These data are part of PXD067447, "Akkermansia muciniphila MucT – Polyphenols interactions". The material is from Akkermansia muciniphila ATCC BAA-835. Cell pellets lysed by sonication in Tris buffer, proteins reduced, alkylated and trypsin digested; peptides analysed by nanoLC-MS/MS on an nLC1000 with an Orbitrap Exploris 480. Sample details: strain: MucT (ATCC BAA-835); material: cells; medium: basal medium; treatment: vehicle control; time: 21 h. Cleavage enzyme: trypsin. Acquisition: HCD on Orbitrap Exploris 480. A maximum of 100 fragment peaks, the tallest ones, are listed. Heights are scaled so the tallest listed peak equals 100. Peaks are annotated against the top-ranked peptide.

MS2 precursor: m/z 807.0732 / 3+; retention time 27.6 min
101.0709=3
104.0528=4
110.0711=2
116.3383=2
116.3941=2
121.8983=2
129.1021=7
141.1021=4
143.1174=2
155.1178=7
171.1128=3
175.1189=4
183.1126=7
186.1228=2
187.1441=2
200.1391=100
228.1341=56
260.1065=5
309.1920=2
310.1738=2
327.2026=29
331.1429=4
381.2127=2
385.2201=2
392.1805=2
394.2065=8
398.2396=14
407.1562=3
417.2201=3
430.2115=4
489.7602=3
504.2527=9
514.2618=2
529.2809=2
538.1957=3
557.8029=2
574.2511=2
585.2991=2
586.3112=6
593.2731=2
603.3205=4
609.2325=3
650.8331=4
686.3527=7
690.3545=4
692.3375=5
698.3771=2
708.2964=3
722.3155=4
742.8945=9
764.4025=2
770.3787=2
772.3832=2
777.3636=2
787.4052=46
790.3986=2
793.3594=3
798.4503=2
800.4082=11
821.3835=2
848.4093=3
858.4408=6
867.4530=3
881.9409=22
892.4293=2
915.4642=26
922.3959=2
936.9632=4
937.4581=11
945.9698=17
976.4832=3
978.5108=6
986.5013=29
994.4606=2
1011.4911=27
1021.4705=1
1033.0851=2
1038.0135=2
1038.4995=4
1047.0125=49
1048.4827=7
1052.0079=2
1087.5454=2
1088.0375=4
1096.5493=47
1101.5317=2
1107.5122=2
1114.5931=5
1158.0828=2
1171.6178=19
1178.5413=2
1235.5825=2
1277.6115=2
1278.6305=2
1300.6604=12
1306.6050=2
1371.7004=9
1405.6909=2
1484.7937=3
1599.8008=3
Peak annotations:
  101.0709 immonium Q
  104.0528 immonium M
  143.1174 int. VA-CO
  171.1128 int. VA
  175.1189 y1
  186.1228 int. GK
  200.1391 a2
  228.1341 b2
  260.1065 int. MQ
  309.1920 b3-H2O
  310.1738 b3-NH3
  327.2026 b3
  331.1429 int. AMQ
  381.2127 b4-NH3
  392.1805 int. YDL
  394.2065 y8++
  398.2396 b4
  407.1562 int. QYD
  417.2201 y4
  430.2115 int. VAMQ
  504.2527 y5
  529.2809 b5
  538.1957 int. MQYD
  557.8029 y12++
  586.3112 y13++
  603.3205 y6
  650.8331 y14++
  686.3527 y15++
  690.3545 y7
  742.8945 y16++
  770.3787 y8-NH3
  772.3832 b15-H2O++
  787.4052 y8
  800.4082 y17++
  858.4408 y9
  881.9409 y18++
  915.4642 y10
  936.9632 y19-H2O++
  937.4581 y19-NH3++
  945.9698 y19++
  986.5013 y11
  1011.4911 y20++
  1038.4995 y21-NH3++
  1047.0125 y21++
  1088.0375 y22-NH3++
  1096.5493 y22++
  1101.5317 b10-H2O
  1114.5931 y12
  1171.6178 y13
  1300.6604 y14
  1371.7004 y15
  1484.7937 y16
  1599.8008 y17
Ranked matches:
* NIVAMQYDLAEGKAGAPSVSGNAR, 99%
Modified residues: none
Elemental formula: C102H167N31O35S
Calculated monoisotopic mass: 2418.1962 Da
Bonds covered: 20 of 23
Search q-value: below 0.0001
From protein: Enterotoxin (Amuc_0216, B2UMB0)
Residues: 166-189
Taxon: Akkermansia muciniphila
Measured neutral mass: 2418.198 Da
Stretches of unproven order: N1-I2, G21-A23